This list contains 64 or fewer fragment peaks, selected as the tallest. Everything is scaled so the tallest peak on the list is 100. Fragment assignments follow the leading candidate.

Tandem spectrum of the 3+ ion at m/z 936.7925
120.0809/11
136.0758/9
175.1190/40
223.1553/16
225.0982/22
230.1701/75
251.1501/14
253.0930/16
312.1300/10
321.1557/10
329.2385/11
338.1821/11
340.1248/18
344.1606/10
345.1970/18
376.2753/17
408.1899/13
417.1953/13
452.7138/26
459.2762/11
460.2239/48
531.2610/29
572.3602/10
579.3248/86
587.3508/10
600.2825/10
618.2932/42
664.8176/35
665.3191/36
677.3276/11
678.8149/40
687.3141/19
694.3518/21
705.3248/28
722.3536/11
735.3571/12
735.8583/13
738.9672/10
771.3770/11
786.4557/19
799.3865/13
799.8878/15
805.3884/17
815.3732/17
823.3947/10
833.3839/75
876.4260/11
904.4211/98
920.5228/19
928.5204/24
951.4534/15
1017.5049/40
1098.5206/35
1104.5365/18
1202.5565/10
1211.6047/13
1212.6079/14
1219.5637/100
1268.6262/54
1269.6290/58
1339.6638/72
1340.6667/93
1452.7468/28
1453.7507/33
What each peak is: 1219.5637 is b10, 904.4211 is b7, 1340.6667 is y11 isotope, 579.3248 is y4, 833.3839 is b6, 230.1701 is intact tag, 1339.6638 is y11, 1269.6290 is y10 isotope, 1268.6262 is y10, 460.2239 is b2, 618.2932 is b4, 1017.5049 is b8, 678.8149 is b11^2, 175.1190 is y1, 1098.5206 is y8, 1453.7507 is y12 isotope, 531.2610 is b3, 705.3248 is b5, 1452.7468 is y12, 225.0982 is internal DH-CO, 694.3518 is y5, 687.3141 is b5-H2O, 340.1248 is internal SDH, 345.1970 is b1, 1104.5365 is b9, 805.3884 is y6-H2O, 815.3732 is b6-H2O, 253.0930 is internal DH, 223.1553 is internal HL-CO, 951.4534 is y7, 799.8878 is b14^2 isotope, 251.1501 is internal HL, 1212.6079 is y9 isotope, 1211.6047 is y9, 735.8583 is b12^2 isotope, 799.3865 is b14^2, 735.3571 is b12^2, 338.1821 is y2, 677.3276 is y5-NH3, 120.0809 is imm F, 876.4260 is a7, 823.3947 is y6, 321.1557 is y2-NH3, 600.2825 is b4-H2O, 136.0758 is imm Y
Call: [TMT6plex]-DDASSQALSDHLAGLFQEDQLYR - very strong, 99%
Modified residues: a TMT 6/10/11-plex tag on the N-terminus
Molecular formula: C118[13C]4H187N32[15N]O43
Precursor error: -0.3 ppm
Explained intensity: 83%
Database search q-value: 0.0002
Source protein: Glucose-6-phosphate 1-dehydrogenase (G6pd, P12646)
Protein positions: 180-202
Protein's organism: Drosophila melanogaster
Order taken from the database: Q20-L21

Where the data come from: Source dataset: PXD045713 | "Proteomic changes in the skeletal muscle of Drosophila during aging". The sample derives from Drosophila melanogaster. The protease here was trypsin. These are HCD spectra acquired on Orbitrap Fusion.